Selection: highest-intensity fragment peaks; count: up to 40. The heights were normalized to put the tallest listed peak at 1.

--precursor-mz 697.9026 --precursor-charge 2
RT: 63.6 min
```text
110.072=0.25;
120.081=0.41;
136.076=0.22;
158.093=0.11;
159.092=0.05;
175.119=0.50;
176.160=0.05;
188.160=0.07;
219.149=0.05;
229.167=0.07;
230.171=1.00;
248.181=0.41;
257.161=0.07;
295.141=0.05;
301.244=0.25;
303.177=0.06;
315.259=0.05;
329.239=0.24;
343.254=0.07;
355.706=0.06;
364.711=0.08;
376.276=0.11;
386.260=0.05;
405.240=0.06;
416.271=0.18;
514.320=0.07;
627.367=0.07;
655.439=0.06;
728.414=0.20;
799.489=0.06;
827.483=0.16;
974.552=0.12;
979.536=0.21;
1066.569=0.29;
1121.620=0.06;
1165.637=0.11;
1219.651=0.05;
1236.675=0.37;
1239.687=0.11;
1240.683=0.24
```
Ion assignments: y1 (175.119) | y8 (979.536) | y9 (1066.569) | b1 (329.239) | b2 (416.271) | b4 (627.367) | b5 (728.414) | b6 (827.483) | b7 (974.552) | b8 (1121.620) | y1-NH3 (158.093) | y2-NH3 (257.161) | a1 (301.244) | a6 (799.489) | Imm-F (120.081) | cleaved tag (230.171)
Best match: (tmt)-VSPNTVFFVR
Confidence: confident, 99%
Mass error: -1.0 ppm | Intensity explained: 58% | Backbone bonds with an ion: 8 of 9 | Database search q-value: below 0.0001 | Neutral mass: 1393.791 Da | Order taken from the database: P3-N4

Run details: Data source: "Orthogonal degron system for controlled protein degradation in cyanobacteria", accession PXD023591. The sample comes from Synechococcus elongatus PCC 7942 = FACHB-805. Recorded for this sample: strain: PCC 7942; method: TMT labelling, nanoLC-MS/MS Q Exactive HF-X, HCD DDA; mixed conditions: uninduced, 2 h induced, 4 h induced degron system (3 replicates each). Peptides were produced with trypsin as the protease.